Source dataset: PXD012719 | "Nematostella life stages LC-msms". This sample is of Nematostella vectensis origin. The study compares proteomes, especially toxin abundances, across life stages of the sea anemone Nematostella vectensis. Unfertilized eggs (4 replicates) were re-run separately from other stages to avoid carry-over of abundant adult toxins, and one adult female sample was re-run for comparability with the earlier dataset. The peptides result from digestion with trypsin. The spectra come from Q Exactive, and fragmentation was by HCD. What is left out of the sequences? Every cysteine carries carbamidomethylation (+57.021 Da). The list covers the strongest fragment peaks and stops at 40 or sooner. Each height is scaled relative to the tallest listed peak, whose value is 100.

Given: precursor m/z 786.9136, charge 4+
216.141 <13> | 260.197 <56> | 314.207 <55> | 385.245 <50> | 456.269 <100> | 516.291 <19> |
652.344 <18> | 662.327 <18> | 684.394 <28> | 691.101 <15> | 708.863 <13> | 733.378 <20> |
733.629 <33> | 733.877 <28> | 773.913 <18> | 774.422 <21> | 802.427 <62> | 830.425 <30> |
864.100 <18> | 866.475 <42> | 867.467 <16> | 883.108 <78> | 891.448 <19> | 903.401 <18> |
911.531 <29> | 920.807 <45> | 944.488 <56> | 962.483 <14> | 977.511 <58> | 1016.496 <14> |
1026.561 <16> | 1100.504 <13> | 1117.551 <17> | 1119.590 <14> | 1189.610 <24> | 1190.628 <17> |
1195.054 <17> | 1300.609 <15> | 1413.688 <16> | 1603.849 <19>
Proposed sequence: TLVAIGTHDYDNIKGPFLYDARPPTEIK - near certain, 99%
Mods: none
Formula: C144H222N36O43
Theoretical neutral mass: 3143.6291 Da
Precursor mass error: -1.2 ppm
Intensity explained: 79%
Backbone bonds with an ion: 15 of 27
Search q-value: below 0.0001
From protein: Phenylalanine--tRNA ligase beta subunit (NEMVEDRAFT_v1g188942, A7SEN4)
Protein positions: 148-175
Taxon: Nematostella vectensis
Order not fixed by the main ion series: T1-L2, H8-N12, P16-L18, A21-R22, P23-E26, I27-K28
Ion assignments:
216.141 <13> (?) | 260.197 <56> (y2+) | 314.207 <55> (b3+) | 385.245 <50> (b4+) | 456.269 <100> (y8++) | 516.291 <19> (?) |
652.344 <18> (?) | 662.327 <18> (?) | 684.394 <28> (y6+) | 691.101 <15> (?) | 708.863 <13> (?) | 733.378 <20> (y26++++) |
733.629 <33> (y26++++ M+1) | 733.877 <28> (y26++++ M+2) | 773.913 <18> (y13++) | 774.422 <21> (?) | 802.427 <62> (y14++) | 830.425 <30> (y21+++) |
864.100 <18> (y22+++) | 866.475 <42> (y15++) | 867.467 <16> (?) | 883.108 <78> (y23+++) | 891.448 <19> (?) | 903.401 <18> (?) |
911.531 <29> (y8+) | 920.807 <45> (y24+++) | 944.488 <56> (y25+++) | 962.483 <14> (b26+++) | 977.511 <58> (y26+++) | 1016.496 <14> (?) |
1026.561 <16> (y9+) | 1100.504 <13> (?) | 1117.551 <17> (b20++) | 1119.590 <14> (?) | 1189.610 <24> (y10+) | 1190.628 <17> (?) |
1195.054 <17> (?) | 1300.609 <15> (b12+) | 1413.688 <16> (b13+) | 1603.849 <19> (y14+)